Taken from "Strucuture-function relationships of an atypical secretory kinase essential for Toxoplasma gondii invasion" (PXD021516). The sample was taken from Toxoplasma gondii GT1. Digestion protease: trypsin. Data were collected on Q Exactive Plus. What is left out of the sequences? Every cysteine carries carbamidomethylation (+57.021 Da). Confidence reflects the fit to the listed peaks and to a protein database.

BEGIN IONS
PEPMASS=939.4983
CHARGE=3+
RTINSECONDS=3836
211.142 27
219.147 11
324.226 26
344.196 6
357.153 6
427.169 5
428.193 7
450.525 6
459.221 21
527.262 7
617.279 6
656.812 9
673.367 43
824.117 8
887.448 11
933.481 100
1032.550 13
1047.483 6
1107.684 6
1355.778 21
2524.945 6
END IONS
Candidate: FVPVFDVSLECPAPLIVPYPMQAVK (possible, 60%) / none of these (possible, 40%)
Assigned peaks: y6 = 673.367, y8 = 933.481, y9 = 1032.550, y12 = 1355.778, b3 = 344.196, a2 = 219.147, internal PL = 211.142, internal PLI = 324.226, internal PMQA = 428.193, internal PVFD = 459.221, internal PMQAV = 527.262